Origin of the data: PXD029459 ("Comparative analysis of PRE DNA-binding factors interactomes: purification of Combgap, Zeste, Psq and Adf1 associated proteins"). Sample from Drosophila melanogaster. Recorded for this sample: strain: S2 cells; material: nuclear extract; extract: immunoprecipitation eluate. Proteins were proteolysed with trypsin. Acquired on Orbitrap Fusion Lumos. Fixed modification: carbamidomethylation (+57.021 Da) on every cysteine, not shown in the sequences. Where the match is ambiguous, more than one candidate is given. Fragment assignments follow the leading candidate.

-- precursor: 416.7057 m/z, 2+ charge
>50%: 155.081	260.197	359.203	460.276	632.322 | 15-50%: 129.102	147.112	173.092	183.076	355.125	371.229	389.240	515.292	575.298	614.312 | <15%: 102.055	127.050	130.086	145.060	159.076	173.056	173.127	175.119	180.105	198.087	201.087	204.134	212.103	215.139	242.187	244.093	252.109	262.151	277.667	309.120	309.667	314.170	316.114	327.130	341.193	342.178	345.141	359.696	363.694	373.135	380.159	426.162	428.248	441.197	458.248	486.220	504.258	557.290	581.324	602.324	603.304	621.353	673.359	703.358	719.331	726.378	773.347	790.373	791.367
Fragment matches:
| m/z | ion |
|---|---|
| 147.11 | y1 |
| 260.20 | y2 |
| 389.24 | y3 |
| 460.28 | y4 |
| 575.30 | y5 |
| 632.32 | y6 |
| 703.36 | y7 |
| 201.09 | b2 |
| 373.14 | b4 |
| 129.10 | y1-H2O |
| 130.09 | y1-NH3 |
| 242.19 | y2-H2O |
| 371.23 | y3-H2O |
| 557.29 | y5-H2O |
| 614.31 | y6-H2O |
| 183.08 | b2-H2O |
| 355.13 | b4-H2O |
| 426.16 | b5-H2O |
| 102.06 | a1 |
| 173.09 | a2 |
| 345.14 | a4 |
| 145.06 | GD-CO internal |
| 173.06 | GD internal |
| 244.09 | AGD internal |
| 314.17 | AEL internal |
| 316.11 | DAE internal |
Best hit: EAGDAELK 0.99
Modifications: none; Chemical formula: C34H57N9O15; Share of listed intensity explained: 63%; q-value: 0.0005; From protein: Filamin-A (cher, Q9VEN1); Protein's organism: Drosophila melanogaster; Residues whose order the peaks leave open: none